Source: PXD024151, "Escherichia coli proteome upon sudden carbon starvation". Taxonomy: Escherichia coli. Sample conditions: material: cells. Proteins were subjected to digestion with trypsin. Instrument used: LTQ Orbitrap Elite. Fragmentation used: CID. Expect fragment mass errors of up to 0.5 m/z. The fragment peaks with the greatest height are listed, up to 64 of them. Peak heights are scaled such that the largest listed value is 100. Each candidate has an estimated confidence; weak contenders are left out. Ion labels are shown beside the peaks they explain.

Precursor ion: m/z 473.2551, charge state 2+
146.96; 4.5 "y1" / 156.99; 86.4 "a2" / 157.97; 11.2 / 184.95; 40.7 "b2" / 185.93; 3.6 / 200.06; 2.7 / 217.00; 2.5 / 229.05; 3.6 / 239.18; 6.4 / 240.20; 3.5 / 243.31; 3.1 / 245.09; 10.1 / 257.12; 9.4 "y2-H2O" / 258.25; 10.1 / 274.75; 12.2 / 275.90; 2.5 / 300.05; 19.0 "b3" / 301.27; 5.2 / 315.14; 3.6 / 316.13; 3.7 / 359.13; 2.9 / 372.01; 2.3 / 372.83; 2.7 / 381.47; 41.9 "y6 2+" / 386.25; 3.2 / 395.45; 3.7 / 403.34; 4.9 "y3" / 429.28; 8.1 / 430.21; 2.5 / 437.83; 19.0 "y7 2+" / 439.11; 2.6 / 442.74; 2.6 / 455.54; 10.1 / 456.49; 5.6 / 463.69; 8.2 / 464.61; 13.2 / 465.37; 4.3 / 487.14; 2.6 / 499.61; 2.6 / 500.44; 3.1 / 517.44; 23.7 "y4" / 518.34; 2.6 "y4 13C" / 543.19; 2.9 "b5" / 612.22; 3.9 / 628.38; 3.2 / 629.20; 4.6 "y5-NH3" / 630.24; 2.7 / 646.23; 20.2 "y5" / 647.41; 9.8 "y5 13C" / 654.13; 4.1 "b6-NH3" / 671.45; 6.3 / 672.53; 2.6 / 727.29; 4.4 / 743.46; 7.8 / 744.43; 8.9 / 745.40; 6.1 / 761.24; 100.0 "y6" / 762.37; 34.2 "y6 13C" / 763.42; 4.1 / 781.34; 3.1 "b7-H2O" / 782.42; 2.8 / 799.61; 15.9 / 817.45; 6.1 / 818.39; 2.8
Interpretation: AIDENKQK (0.99)
PTMs: none
Elemental formula: C39H68N12O15
Mass error: +3.1 ppm
Protein match: Protein RecA (recA, P0A7G8)
Location: 2-9
Measured neutral mass: 944.496 Da